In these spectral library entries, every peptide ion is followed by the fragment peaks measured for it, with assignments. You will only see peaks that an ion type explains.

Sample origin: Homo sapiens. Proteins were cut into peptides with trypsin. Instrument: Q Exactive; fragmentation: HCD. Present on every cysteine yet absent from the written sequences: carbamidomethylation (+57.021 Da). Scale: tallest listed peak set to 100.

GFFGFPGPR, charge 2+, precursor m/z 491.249
112.087|1 (immonium R-NH3)
120.081|100 (immonium F)
127.087|1 (internal PG-CO)
155.081|3 (internal PG)
158.092|2 (y1-NH3)
175.119|4 (y1)
177.102|40 (a2)
205.097|15 (b2)
213.626|2 (y4++)
255.145|6 (y2-NH3)
272.171|2 (y2)
287.161|1 (y5++)
312.166|4 (y3-NH3)
329.192|3 (y3)
352.162|4 (b3)
389.203|7 (y7++)
426.244|40 (y4)
482.246|2 (p-H2O++)
528.259|4 (a5)
556.255|3 (b5)
573.314|7 (y5)
630.335|33 (y6)
777.403|28 (y7)
Certainty: confident, 99%

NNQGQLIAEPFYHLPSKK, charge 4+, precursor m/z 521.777
110.071|36 (immonium H)
120.081|32 (immonium F)
129.102|56 (y1-H2O)
130.086|19 (y1-NH3)
136.076|42 (immonium Y)
147.113|31 (y1)
157.134|6 (internal IA-CO)
173.092|23 (internal AE-CO)
185.129|8 (internal IA)
186.087|8 (internal QG)
201.086|17 (internal AE)
212.066|8 (b2-NH3)
216.135|7 (internal SK)
217.133|23 (internal PF-CO)
229.094|8 (b2)
245.128|18 (internal PF)
301.130|7 (internal YH)
313.189|9 (internal PSK)
340.122|8 (b3-NH3)
357.151|11 (b3)
414.175|8 (b4)
459.292|30 (y4)
525.205|8 (b5-NH3)
542.231|29 (b5)
545.248|9 (internal PFYH)
558.813|77 (y9++)
572.375|12 (y5)
614.328|12 (y10-H2O++)
655.315|48 (b6)
658.852|100 (y11++)
709.434|10 (y6)
715.397|22 (y12++)
872.494|10 (y7)
1116.617|12 (y9)
Certainty: confident, 99%

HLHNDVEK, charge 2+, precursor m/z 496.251
110.071|100 (immonium H)
129.102|23 (y1-H2O)
130.086|19 (y1-NH3)
147.113|22 (y1)
223.155|36 (a2)
224.114|2 (internal HN-CO)
230.076|6 (internal ND)
233.140|2 (b2-H2O)
251.150|39 (b2)
251.629|5 (b4++)
252.108|9 (internal HN)
258.144|13 (y2-H2O)
276.155|7 (y2)
300.628|3 (b5-NH3++)
309.142|28 (b5++)
329.145|3 (internal NDV)
358.674|2 (b6++)
365.192|2 (internal LHN)
367.135|18 (internal HND)
370.198|15 (b3-H2O)
375.225|5 (y3)
388.210|3 (b3)
427.720|4 (y7++)
466.202|7 (internal HNDV)
480.219|4 (internal LHND)
487.243|4 (p-H2O++)
490.249|2 (y4)
604.295|6 (y5)
617.276|11 (b5)
688.349|2 (a6)
716.345|6 (b6)
723.337|2 (y6-H2O)
741.350|29 (y6)
845.391|5 (b7)
854.434|9 (y7)
Certainty: confident, 99%